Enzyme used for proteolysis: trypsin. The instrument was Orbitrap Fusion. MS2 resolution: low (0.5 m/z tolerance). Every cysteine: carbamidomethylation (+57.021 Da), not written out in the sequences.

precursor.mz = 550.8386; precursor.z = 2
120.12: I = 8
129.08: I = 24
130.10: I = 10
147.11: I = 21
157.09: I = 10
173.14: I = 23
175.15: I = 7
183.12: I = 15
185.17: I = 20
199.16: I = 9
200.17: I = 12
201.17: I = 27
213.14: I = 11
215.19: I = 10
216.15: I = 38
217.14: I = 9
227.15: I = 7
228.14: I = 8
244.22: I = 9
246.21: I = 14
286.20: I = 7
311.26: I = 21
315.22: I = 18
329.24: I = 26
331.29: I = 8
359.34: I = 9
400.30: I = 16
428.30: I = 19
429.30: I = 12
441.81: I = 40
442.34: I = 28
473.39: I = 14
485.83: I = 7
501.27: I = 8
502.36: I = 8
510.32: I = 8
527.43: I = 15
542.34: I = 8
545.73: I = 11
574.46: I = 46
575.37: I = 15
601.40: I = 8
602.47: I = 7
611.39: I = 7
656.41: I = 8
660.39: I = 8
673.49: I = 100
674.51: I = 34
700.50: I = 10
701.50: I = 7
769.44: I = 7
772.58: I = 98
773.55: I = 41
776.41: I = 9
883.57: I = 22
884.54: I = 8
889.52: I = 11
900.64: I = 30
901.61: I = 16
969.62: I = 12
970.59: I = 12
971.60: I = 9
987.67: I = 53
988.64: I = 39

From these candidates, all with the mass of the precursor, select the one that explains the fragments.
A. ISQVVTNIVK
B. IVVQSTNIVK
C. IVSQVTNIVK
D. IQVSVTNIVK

Choice A, ISQVVTNIVK. Matched b and y ions stand at 13 for A, 9 for B, 10 for C and 9 for D.

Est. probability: 0.99
Fragment ions: 129.08 is y1-H2O+; 147.11 is y1+; 173.14 is a2+; 183.12 is b2-H2O+; 201.17 is b2+; 246.21 is y2+; 311.26 is b3-H2O+; 329.24 is b3+; 359.34 is y3+; 400.30 is a4+; 428.30 is b4+; 473.39 is y4+; 510.32 is b5-NH3+; 527.43 is b5+; 574.46 is y5+; 575.37 is y5+ isotope; 611.39 is b6-NH3+; 673.49 is y6+; 674.51 is y6+ isotope; 772.58 is y7+; 773.55 is y7+ isotope; 883.57 is y8-NH3+; 884.54 is y8-NH3+ isotope; 900.64 is y8+; 901.61 is y8+ isotope; 969.62 is y9-H2O+; 970.59 is y9-NH3+; 971.60 is y9-NH3+ isotope; 987.67 is y9+; 988.64 is y9+ isotope